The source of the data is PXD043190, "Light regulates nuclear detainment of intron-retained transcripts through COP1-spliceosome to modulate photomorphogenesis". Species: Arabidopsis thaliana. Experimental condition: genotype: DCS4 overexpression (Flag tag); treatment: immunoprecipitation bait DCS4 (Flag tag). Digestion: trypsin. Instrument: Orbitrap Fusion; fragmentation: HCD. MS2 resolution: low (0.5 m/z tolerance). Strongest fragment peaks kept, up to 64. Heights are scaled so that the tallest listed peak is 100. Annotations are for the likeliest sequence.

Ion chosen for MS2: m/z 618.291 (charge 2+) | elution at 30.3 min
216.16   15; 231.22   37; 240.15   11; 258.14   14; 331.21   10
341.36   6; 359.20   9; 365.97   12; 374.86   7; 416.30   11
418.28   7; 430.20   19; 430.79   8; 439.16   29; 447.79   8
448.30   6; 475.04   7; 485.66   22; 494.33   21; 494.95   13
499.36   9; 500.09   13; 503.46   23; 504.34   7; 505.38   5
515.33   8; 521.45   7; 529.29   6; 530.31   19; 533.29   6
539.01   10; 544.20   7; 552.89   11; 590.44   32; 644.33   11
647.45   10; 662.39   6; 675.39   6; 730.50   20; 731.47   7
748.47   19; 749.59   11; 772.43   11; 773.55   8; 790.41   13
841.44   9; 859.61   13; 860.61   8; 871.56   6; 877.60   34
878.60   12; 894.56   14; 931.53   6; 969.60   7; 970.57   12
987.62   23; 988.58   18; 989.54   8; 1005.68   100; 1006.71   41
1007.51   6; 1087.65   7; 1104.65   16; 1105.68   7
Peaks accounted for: {"y2+ +VL": 231.22, "y3+ +Q": 359.20, "b2+ +SK": 216.16, "b3+ +D": 331.21, "b4+ +S": 418.28, "b6+ +GD": 590.44, "b7+ +G": 647.45, "b8+ +T": 748.47, "b9+ +E": 877.60, "b10+ +Q": 1005.68, "b10++": 503.46, "b11+ +V": 1104.65, "y3-H2O+": 341.36, "b8-H2O+": 730.50, "b9-H2O+": 859.61, "b10-H2O+": 987.62, "b11-NH3+": 1087.65, "b8+ 13C": 749.59, "b9+ 13C": 878.60, "b10+ 13C": 1006.71, "b11+ 13C": 1105.68}
Call: SKDSGDGTEQVL (firm)
Mods: none; Formula: C49H82N14O23; Backbone bonds with an ion: 9 of 11; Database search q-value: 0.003; Cleavage: one end was not made by the enzyme; Order taken from the database: S1-K2, G5-D6